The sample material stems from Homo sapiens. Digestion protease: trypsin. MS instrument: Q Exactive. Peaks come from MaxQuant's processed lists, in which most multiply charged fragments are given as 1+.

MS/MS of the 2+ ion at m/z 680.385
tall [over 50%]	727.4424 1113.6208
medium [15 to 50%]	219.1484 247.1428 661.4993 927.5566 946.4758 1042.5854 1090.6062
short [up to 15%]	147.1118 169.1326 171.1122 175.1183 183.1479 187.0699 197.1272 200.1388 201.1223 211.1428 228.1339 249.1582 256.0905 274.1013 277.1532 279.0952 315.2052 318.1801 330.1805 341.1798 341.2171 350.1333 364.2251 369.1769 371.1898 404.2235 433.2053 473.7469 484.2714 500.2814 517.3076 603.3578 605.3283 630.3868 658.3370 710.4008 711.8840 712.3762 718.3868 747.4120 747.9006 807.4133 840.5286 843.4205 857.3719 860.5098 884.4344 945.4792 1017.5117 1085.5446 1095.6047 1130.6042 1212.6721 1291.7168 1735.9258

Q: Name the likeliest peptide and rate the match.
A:
1) FVADSLPLLTQR (confident)

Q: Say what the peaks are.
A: 175.1183 y1 +R, 404.2235 y3 +TQ, 517.3076 y4 +L, 630.3868 y5 +L, 727.4424 y6 +P, 364.2251 y6++, 840.5286 y7 +L, 927.5566 y8 +S, 1042.5854 y9 +D, 1113.6208 y10 +A, 247.1428 b2 +FV, 318.1801 b3 +A, 433.2053 b4 +D, 500.2814 y4-NH3, 1095.6047 y10-H2O, 219.1484 a2, 171.1122 int VA, 183.1479 int LP-CO, 187.0699 int AD, 201.1223 int SL, 211.1428 int LP, 256.0905 int ADS-H2O, 274.1013 int ADS